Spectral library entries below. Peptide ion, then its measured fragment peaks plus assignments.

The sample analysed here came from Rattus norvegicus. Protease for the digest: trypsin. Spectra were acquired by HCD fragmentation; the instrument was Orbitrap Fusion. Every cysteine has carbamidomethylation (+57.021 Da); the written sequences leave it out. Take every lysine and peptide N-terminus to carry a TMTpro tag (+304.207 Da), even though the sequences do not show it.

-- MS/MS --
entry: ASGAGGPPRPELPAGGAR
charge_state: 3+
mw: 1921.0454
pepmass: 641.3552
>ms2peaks
- 158.09/11 = y1-NH3
- 173.50/8
- 175.12/46 = y1
- 230.17/9
- 305.21/6 = cleaved tag
- 321.21/29
- 324.69/7
- 334.19/14
- 343.17/8 = y4-NH3
- 348.26/5 = a1
- 376.25/9 = b1
- 511.26/8 = y6-NH3
- 514.30/8
- 520.30/9 = b3
- 528.29/18 = y6
- 566.32/5
- 591.34/5 = b4
- 600.83/13 = y12-NH3++
- 609.34/11 = y12++
- 648.36/7 = b5
- 697.89/19 = b12++
- 705.38/26 = b6
- 730.39/6 = y16++
- 773.91/10 = y17++
- 781.93/5 = b14++
- 838.95/9 = b16++
- 846.95/9
- 867.47/48 = y9
- 872.45/9
- 872.95/11
- 875.46/17
- 880.96/36
- 881.46/75
- 883.97/100
- 895.46/6
- 895.96/7
- 1103.59/13 = y11-NH3
- 1200.65/9 = y12-NH3
- 1314.69/6 = y14-NH3
- 1529.78/5 = y17-NH3
Est. probability: 99%

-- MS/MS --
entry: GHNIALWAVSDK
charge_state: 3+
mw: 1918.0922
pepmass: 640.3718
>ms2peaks
- 120.08/5
- 159.09/13 = immonium W
- 175.12/13
- 227.09/10
- 230.17/6
- 250.15/13 = b2++
- 293.18/5
- 305.21/6 = cleaved tag
- 307.17/100 = b3++
- 320.14/13
- 341.20/6
- 349.72/44
- 350.17/6
- 363.71/68 = b4++
- 382.19/7
- 398.73/5
- 399.23/89 = b5++
- 443.22/4
- 447.25/9
- 449.27/5
- 451.32/20 = y1
- 455.77/17 = b6++
- 475.25/15
- 499.29/15 = b2
- 526.82/4
- 547.29/6
- 564.32/6
- 566.35/10 = y2
- 584.33/17 = b8++
- 608.32/7
- 613.34/10 = b3
- 653.38/26 = y3
- 726.42/7 = b4
- 752.45/14 = y4
- 797.46/10 = b5
- 823.48/10 = y5
- 860.39/5
- 910.54/6 = b6
- 1123.51/4
- 1124.51/5
Est. probability: 99%

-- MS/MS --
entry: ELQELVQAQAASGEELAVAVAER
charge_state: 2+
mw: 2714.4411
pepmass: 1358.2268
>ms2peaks
- 173.50/18
- 173.50/45
- 175.12/31 = y1
- 230.17/26
- 305.21/26 = cleaved tag
- 375.20/16 = y3
- 406.26/23 = a1
- 434.26/91 = b1
- 451.32/14
- 474.27/10 = y4
- 519.35/16 = a2
- 545.30/36 = y5
- 547.34/46 = b2
- 647.40/13 = a3
- 675.40/71 = b3
- 715.41/13 = y7
- 776.45/20 = a4
- 804.44/100 = b4
- 828.49/18 = y8
- 889.53/15 = a5
- 917.53/87 = b5
- 957.54/10 = y9
- 998.10/9
- 1016.59/53 = b6
- 1144.65/18 = b7
- 1145.65/21 = b7 iso1
- 1216.69/15
- 1230.63/19 = y12
- 1301.67/19 = y13
- 1343.75/11 = b9
- 1350.22/17
- 1372.70/19 = y14
- 1373.71/24 = y14 iso1
- 1500.77/9 = y15
- 1501.76/16
- 1571.80/11 = y16
- 1572.80/22
- 1683.84/9
- 1700.86/15
- 1799.93/12
Est. probability: 99%